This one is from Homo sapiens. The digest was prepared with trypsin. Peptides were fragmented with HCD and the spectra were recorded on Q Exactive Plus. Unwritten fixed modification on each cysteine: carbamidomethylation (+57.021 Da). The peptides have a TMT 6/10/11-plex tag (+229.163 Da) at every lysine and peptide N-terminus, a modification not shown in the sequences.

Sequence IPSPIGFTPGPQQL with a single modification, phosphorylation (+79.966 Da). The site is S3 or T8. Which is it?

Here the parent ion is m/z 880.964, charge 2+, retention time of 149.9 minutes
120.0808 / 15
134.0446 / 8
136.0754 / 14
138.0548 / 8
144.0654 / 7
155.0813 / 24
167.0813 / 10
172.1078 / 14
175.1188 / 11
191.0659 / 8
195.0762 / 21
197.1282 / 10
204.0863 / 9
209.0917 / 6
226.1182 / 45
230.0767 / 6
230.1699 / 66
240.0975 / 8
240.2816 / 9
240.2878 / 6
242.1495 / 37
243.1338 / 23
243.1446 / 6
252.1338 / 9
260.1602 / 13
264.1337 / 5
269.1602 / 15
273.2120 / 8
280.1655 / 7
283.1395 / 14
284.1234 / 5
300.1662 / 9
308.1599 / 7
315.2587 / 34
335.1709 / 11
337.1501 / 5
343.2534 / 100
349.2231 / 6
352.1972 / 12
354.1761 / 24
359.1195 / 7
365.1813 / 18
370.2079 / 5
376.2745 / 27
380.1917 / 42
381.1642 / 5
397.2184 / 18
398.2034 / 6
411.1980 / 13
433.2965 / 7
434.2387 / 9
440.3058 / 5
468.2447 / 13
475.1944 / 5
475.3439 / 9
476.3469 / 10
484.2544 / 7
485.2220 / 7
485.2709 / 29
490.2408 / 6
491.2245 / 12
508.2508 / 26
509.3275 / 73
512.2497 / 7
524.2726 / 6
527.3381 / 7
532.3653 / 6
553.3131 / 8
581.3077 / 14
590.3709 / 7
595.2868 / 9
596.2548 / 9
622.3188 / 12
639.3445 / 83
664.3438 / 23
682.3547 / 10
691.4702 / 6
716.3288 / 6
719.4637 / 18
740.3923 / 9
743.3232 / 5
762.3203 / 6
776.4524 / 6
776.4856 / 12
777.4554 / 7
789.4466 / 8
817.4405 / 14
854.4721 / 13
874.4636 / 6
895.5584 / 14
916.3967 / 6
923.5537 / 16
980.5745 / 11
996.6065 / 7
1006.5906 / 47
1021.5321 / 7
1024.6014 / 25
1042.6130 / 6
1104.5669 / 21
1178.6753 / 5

Agreement with y7 at 740.3923, b5 at 817.4405 and b7 at 1021.5321 is found for S3 but not for T8. It sits on S3: IPS(ph)PIGFTPGPQQL.

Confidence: confident
Fragment ions: imm F 120.0808, intact tag 230.1699, y2-H2O 242.1495, y2-NH3 243.1338, int PGP 252.1338, y2 260.1602, int GPQ 283.1395, a1 315.2587, b1 343.2534, int PQQ 354.1761, y3-H2O 370.2079, int PGPQ 380.1917, int GPQQ 411.1980, b2 440.3058, y4-NH3 468.2447, int PS(ph)PI 475.1944, y4 485.2709, int PGPQQ 508.2508, b3-H3PO4 509.3275, y6-NH3 622.3188, y6 639.3445, b5-H3PO4 719.4637, y7 740.3923, b6-H3PO4 776.4856, a5 789.4466, b5 817.4405, b6 874.4636, b7-H3PO4 923.5537, b7 1021.5321, b8-H3PO4 1024.6014, b8-H2O 1104.5669, b10-H3PO4 1178.6753